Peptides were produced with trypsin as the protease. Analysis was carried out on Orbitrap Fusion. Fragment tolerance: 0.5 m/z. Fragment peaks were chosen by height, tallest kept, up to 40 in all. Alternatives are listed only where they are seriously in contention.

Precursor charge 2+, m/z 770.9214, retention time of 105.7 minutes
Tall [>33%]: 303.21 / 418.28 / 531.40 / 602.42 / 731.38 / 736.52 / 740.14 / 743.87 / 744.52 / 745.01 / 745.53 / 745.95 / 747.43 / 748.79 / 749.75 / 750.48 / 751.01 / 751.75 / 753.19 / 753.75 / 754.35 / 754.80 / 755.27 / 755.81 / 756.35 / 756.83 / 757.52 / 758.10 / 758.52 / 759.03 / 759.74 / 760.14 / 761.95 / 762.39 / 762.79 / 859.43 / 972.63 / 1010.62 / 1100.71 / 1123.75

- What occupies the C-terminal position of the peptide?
  Arginine, symbol R.

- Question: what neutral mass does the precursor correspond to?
  Neutral mass: 1539.828 Da; formula: (m/z − 1.00728) × 2.

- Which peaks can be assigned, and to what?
  - 303.21: y2
- 418.28: y3
- 531.40: y4
- 602.42: y5
- 731.38: y6
- 859.43: y7
- 972.63: y8
- 1100.71: y9
- 1010.62: b9
- 1123.75: b10
- 761.95: prec-H2O^2+

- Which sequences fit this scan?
  LDVIQLQEALDQR [high]

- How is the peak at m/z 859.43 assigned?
  The m/z 859.43 peak is y7, meaning the last 7 residues (QEALDQR), charge 1+.

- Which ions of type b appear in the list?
  b9 and b10.